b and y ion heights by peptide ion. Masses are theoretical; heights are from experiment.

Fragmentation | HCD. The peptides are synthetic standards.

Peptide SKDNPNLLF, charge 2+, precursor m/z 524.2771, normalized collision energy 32
166.086 [999] [y1]
769.384 [979] [b7]
656.300 [509] [b6]
328.654 [320] [b6^2]
279.170 [300] [y2]
882.468 [250] [b8]
385.196 [230] [b7^2]
445.204 [190] [b4]
216.134 [70] [b2]
542.257 [70] [b5]
331.161 [40] [b3]
441.738 [30] [b8^2]
603.350 [30] [y5]

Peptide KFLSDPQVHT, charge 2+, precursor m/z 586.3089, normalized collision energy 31
581.304 [999] [y5]
257.124 [616] [y2]
896.447 [566] [y8]
915.493 [433] [b8]
591.314 [366] [b5]
783.363 [333] [y7]
120.066 [300] [y1]
356.193 [233] [y3]
1043.516 [233] [y9]
389.255 [183] [b3]
816.425 [166] [b7]
276.171 [133] [b2]

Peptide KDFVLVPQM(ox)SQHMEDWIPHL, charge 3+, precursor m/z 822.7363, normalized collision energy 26
366.214 [999] [y3]
882.895 [745] [y14^2]
702.419 [447] [b6]
1050.998 [283] [b17^2]
269.161 [179] [y2]
779.381 [179] [b13^2]
988.971 [179] [y16^2]
244.129 [164] [b2]
603.350 [164] [b5]
932.429 [149] [y15^2]
994.456 [149] [b16^2]
1112.040 [134] [y18^2]
132.102 [104] [y1]
490.266 [104] [b4]
1169.553 [104] [y19^2]
391.198 [89] [b3]
665.377 [60] [y5]

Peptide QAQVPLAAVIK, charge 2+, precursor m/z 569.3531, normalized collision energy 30
711.476 [999] [y7]
328.162 [150] [b3]
810.545 [140] [y8]
938.603 [140] [y9]
356.242 [130] [y7^2]
200.103 [100] [b2]
147.113 [80] [y1]
260.197 [70] [y2]
427.230 [40] [b4]
501.340 [40] [y5]
359.265 [30] [y3]
430.302 [30] [y4]
614.424 [30] [y6]
1009.640 [30] [y10]

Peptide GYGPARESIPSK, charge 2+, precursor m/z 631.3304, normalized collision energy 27
931.463 [999] [b9]
331.198 [939] [y3]
521.288 [160] [y10^2]
147.113 [110] [y1]
1115.548 [80] [b11]
234.145 [60] [y2]
492.777 [60] [y9^2]
514.762 [50] [b10^2]
818.379 [50] [b8]
731.347 [40] [b7]
1041.569 [40] [y10]
531.314 [30] [y5]
221.092 [10] [b2]
444.282 [10] [y4]
602.305 [10] [b6]
602.820 [10] [y11^2]
984.547 [10] [y9]

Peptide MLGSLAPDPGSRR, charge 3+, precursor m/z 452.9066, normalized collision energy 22
556.794 [999] [y11^2]
286.667 [260] [y5^2]
613.336 [200] [y12^2]
245.132 [110] [b2]
572.326 [90] [y5]
428.225 [70] [y8^2]
484.767 [70] [y9^2]
528.283 [60] [y10^2]
392.707 [40] [y7^2]
302.153 [20] [b3]
389.185 [10] [b4]

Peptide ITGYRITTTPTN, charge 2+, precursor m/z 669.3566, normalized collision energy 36
331.161 [999] [y3]
1007.552 [549] [b9]
234.108 [529] [y2]
133.061 [440] [y1]
591.325 [230] [b5]
215.139 [160] [b2]
906.504 [160] [b8]
1123.574 [160] [y10]
805.457 [100] [b7]
1224.622 [100] [y11]
432.209 [70] [y4]
1205.652 [70] [b11]
704.409 [50] [b6]
903.489 [40] [y8]
272.160 [20] [b3]
435.224 [20] [b4]
403.232 [10] [b7^2]
1066.553 [10] [y9]

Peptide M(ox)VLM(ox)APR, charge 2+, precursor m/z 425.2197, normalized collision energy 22
603.328 [999] [y5]
490.244 [360] [y4]
247.111 [350] [b2]
343.209 [150] [y3]
360.195 [150] [b3]
272.172 [110] [y2]
302.168 [110] [y5^2]
702.397 [110] [y6]
507.231 [40] [b4]
351.702 [30] [y6^2]
578.268 [30] [b5]
175.119 [20] [y1]

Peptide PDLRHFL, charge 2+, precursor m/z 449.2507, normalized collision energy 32
800.441 [999] [y6]
619.331 [639] [b5]
685.414 [549] [y5]
279.170 [460] [y2]
482.272 [370] [b4]
572.330 [360] [y4]
343.211 [280] [y5^2]
310.169 [270] [b5^2]
213.087 [260] [b2]
383.703 [200] [b6^2]
416.229 [140] [y3]
766.399 [80] [b6]
132.102 [60] [y1]
400.724 [60] [y6^2]

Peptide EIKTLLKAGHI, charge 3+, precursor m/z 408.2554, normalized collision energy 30
525.314 [999] [y5]
132.102 [828] [y1]
397.219 [828] [y4]
546.332 [697] [b10^2]
490.816 [605] [y9^2]
852.530 [552] [y8]
638.398 [513] [y6]
243.134 [355] [b2]
751.482 [342] [y7]
269.161 [329] [y2]
371.229 [329] [b3]
326.182 [250] [y3]
472.277 [250] [b4]
585.361 [237] [b5]
426.769 [184] [y8^2]
263.161 [92] [y5^2]
698.445 [92] [b6]
319.703 [79] [y6^2]